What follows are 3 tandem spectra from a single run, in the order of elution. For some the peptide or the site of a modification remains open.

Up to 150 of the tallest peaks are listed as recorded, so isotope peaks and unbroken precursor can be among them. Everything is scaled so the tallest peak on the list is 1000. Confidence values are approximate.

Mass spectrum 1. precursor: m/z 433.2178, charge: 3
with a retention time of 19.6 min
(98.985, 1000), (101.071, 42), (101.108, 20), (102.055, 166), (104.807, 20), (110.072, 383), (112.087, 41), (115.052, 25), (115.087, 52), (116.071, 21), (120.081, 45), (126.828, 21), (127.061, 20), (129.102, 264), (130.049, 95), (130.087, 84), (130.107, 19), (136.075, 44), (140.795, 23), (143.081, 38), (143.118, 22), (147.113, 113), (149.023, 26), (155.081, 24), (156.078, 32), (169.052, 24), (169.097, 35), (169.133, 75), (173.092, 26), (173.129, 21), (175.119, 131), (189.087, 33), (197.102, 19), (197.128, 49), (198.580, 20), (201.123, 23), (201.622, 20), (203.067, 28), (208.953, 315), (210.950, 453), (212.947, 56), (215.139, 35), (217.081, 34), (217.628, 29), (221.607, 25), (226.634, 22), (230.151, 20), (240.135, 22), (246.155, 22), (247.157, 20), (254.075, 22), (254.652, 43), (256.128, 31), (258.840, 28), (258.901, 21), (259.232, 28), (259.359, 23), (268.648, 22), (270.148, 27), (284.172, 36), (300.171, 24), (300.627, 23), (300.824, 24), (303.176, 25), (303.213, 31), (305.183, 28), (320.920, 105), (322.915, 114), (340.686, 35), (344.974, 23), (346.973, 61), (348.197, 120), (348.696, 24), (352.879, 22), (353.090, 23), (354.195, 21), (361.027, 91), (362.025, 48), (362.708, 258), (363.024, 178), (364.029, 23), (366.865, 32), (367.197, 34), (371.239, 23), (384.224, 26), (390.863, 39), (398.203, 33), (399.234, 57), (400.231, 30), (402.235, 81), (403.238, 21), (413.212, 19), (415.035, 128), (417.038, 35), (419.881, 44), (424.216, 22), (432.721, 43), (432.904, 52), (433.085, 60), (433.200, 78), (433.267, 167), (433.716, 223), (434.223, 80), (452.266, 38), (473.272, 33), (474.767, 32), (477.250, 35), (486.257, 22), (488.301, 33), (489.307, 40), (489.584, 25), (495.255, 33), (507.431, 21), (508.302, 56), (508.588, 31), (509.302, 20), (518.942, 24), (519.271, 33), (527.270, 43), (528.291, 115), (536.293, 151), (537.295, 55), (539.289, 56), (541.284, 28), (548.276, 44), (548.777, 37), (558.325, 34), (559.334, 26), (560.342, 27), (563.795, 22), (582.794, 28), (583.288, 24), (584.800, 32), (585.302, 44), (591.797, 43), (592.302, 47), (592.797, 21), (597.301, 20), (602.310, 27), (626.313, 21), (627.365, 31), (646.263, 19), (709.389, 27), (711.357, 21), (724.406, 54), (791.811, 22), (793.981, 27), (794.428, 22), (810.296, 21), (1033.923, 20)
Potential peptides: {"[Acetyl]-SSDEKGISPAHK": "99%"}
Mods: acetylation on the N-terminus
Theoretical neutral mass: 1296.6310 Da
Source protein: Oxysterol-binding protein-related protein 6 (OSBPL6, Q9BZF3)
Protein's organism: Homo sapiens
Precursor neutral mass: 1296.632 Da
Interpreted peaks: imm. K (101.108) | a1+ (102.055) | imm. H (110.072) | y1-H2O+ (129.102) | b1+ (130.049) | y1-NH3+ (130.087) | y1-H2O+ 13C (130.107) | y1+ (147.113) | a2+ (189.087) | b2+ (217.081) | y4++ (226.634) | y5++ (270.148) | y2+ (284.172) | y4+ (452.266) | y9-H2O++ (474.767) | y5+ (539.289) | y10++ (541.284) | y11++ (584.800) | y11++ 13C (585.302) | b6+ (646.263) | y7+ (709.389)

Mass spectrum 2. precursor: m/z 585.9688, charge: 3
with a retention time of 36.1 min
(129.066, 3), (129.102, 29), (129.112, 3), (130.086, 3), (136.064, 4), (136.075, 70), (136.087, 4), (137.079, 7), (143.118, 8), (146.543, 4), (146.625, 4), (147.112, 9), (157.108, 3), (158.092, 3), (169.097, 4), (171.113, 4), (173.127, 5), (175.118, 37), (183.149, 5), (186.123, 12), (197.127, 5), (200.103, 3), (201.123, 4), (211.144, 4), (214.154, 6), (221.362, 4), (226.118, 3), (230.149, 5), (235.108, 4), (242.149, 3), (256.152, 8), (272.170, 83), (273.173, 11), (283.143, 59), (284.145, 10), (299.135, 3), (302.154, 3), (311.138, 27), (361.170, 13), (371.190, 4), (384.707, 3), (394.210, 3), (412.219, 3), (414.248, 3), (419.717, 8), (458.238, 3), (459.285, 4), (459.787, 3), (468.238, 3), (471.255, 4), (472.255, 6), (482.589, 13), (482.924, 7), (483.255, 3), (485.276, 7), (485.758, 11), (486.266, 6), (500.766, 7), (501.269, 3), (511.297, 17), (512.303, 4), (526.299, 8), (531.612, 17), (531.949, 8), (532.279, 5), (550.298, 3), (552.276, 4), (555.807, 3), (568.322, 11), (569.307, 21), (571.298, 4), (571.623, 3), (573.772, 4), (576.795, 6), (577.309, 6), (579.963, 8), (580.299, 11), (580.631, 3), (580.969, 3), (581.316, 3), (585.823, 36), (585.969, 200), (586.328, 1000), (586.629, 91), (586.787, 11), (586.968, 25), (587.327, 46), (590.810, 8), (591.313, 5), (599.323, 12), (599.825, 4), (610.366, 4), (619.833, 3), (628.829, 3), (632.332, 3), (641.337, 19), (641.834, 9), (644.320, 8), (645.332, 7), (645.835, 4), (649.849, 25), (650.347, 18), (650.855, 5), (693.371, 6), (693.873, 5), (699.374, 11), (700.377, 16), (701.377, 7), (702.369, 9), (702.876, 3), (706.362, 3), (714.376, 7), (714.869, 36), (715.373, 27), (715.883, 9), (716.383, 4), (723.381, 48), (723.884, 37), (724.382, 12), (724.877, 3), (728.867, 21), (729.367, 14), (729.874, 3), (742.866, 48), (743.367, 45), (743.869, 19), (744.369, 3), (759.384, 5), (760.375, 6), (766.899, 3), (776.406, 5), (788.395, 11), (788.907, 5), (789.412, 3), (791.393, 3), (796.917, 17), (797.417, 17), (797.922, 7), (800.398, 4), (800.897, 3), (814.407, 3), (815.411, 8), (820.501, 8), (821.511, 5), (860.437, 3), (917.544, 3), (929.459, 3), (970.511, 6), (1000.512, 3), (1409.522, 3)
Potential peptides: {"YFFTSVSRPGRGEPR": "99%"}
Mods: none
Theoretical neutral mass: 1754.8853 Da
Source protein: HLA class I histocompatibility antigen, A alpha chain (HLA-A, P04439)
Protein's organism: Homo sapiens
Precursor neutral mass: 1754.885 Da
Interpreted peaks: imm. R (129.112) | imm. Y (136.075) | imm. Y 13C (137.079) | y1-H2O+ (157.108) | y1-NH3+ (158.092) | y1+ (175.118) | y2+ (272.170) | y2+ 13C (273.173) | a2+ (283.143) | a2+ 13C (284.145) | b2+ (311.138) | y7++ (384.707) | y4+ (458.238) | y13+++ (482.589) | y13+++ 13C (482.924) | y13+++ 13C2 (483.255) | y14+++ (531.612) | y14+++ 13C (531.949) | y14+++ 13C2 (532.279) | y10++ (555.807) | prec-H2O+++ (579.963) | prec-NH3+++ (580.299) | prec-NH3+++ 13C (580.631) | prec-NH3+++ 13C2 (580.969) | prec+++ (585.969) | y11-NH3++ (590.810) | y11-NH3++ 13C (591.313) | y11++ (599.323) | y11++ 13C (599.825) | y12-NH3++ (641.337) | y12-NH3++ 13C (641.834) | y12++ (649.849) | y12++ 13C (650.347) | y13-H2O++ (714.376) | y13-NH3++ (714.869) | y13-NH3++ 13C (715.373) | y13++ (723.381) | y13++ 13C (723.884) | y13++ 13C2 (724.382) | y13++ 13C3 (724.877) | b13++ (742.866) | b13++ 13C (743.367) | b13++ 13C2 (743.869) | b13++ 13C3 (744.369) | y14-NH3++ (788.395) | b14++ (791.393) | y14++ (796.917) | y14++ 13C (797.417) | y14++ 13C2 (797.922)

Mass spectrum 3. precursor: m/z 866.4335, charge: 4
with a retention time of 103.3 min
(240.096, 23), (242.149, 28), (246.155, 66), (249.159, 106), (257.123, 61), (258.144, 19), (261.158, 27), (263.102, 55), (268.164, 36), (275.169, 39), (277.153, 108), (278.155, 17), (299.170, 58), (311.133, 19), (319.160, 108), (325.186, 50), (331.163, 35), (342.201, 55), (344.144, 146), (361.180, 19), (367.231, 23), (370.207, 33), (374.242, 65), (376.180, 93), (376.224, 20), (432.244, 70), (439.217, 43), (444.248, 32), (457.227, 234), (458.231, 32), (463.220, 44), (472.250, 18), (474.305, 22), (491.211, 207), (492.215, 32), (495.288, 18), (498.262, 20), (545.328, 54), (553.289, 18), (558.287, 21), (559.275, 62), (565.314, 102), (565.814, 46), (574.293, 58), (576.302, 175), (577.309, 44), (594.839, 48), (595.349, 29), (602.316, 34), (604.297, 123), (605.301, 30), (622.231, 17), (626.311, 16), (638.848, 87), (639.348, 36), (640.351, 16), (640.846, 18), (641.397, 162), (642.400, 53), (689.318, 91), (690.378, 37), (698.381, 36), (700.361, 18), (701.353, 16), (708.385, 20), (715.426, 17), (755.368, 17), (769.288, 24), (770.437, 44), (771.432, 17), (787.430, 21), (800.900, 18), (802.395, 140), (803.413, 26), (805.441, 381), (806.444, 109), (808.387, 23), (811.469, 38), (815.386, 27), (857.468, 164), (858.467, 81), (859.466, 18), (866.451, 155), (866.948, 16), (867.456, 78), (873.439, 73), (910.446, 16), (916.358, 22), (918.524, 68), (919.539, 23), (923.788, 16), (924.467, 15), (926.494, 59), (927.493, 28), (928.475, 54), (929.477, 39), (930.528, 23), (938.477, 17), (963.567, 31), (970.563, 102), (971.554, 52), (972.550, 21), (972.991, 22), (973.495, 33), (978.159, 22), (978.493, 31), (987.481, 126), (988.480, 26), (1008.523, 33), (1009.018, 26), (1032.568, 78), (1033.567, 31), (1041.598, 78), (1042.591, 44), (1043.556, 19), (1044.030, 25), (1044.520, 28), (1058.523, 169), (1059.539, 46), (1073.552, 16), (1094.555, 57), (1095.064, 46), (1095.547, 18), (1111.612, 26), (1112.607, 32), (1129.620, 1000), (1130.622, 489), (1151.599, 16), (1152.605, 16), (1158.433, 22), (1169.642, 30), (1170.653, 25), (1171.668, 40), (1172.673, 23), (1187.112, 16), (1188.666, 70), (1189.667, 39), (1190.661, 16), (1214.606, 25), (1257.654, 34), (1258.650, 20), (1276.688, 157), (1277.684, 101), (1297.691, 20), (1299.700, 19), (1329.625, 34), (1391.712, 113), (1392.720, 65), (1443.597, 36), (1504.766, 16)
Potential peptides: {"SGSISYTELQQALSQM[Oxidation]GYNLSPQFTQLLVSR": "60%"}
Precursor neutral mass: 3461.705 Da
Interpreted peaks: y4+ (474.305) | y10++ (594.839) | y8+ (963.567) | y10-NH3+ (1171.668) | y10-NH3+ 13C (1172.673) | y10+ (1188.666) | y10+ 13C (1189.667) | y10+ 13C2 (1190.661)
Likely interfering peptide: LDLDFPNLPYLLDGK/2 at m/z 866.96, with y3+ (319.160) | b3+ (342.201) | y4+ (432.244) | b4+ (457.227) | y5+ (545.328) | b5+ (604.297) | b6+ (701.353) | y7+ (805.441) | y8+ (918.524) | b8+ (928.475) | y9+ (1032.568) | y10+ (1129.620) | y11+ (1276.688) | y12+ (1391.712)

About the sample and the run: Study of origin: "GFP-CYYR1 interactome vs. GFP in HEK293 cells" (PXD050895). Sample: Homo sapiens. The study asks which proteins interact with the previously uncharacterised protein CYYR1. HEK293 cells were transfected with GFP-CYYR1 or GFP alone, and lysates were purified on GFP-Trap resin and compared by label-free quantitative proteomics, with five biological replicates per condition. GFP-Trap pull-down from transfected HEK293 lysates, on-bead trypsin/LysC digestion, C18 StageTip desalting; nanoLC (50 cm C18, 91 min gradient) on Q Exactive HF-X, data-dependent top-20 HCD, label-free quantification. The sample: strain: HEK293; material: cell lysate; extract: GFP-Trap affinity pull-down. The digesting enzyme was trypsin. Run on Q Exactive HF-X, fragmented with HCD.